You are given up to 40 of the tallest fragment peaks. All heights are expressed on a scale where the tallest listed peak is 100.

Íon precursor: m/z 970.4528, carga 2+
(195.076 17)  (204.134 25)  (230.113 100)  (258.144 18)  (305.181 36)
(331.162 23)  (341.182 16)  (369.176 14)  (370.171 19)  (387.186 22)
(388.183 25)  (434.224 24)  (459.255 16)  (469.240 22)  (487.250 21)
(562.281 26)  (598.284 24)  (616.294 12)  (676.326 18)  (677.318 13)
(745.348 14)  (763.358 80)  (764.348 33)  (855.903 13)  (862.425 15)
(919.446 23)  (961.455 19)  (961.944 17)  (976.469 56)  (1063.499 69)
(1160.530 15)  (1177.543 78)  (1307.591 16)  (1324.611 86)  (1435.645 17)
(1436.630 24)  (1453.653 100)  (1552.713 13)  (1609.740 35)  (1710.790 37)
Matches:
1) TQTGVEFNSGGVSNQETGK (99%)
Cleavages seen: 16 of 18; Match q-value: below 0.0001; Source protein: Voltage-dependent anion-selective channel (NEZAVI_LOCUS14292, A0A9P0HQE5); Protein positions: 34-52; Protein's organism: Nezara viridula; Order not shown by the fragments: T1-Q2, G18-K19
Matched peaks:
m/z 204.134: y2
m/z 230.113: b2
m/z 258.144: int. TGV
m/z 305.181: y3
m/z 331.162: b3
m/z 370.171: b4-H2O
m/z 387.186: int. TGVE
m/z 388.183: b4
m/z 434.224: y4
m/z 459.255: a5
m/z 469.240: b5-H2O
m/z 487.250: b5
m/z 562.281: y5
m/z 598.284: b6-H2O
m/z 616.294: b6
m/z 676.326: y6
m/z 745.348: b7-H2O
m/z 763.358: b7
m/z 855.903: y17++
m/z 862.425: y8
m/z 919.446: y9
m/z 961.455: precursor-H2O++
m/z 961.944: precursor-NH3++
m/z 976.469: y10
m/z 1063.499: y11
m/z 1160.530: b12-NH3
m/z 1177.543: b12
m/z 1307.591: y13-NH3
m/z 1324.611: y13
m/z 1435.645: y14-H2O
m/z 1436.630: y14-NH3
m/z 1453.653: y14
m/z 1552.713: y15
m/z 1609.740: y16
m/z 1710.790: y17

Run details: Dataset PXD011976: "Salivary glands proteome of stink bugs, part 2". The sample analysed here came from Nezara viridula. Sample conditions: material: salivary glands; sex and stage: mature female; extract: soluble protein extract, trypsin digest. Proteins were digested with trypsin. Instrument used: Q Exactive Plus.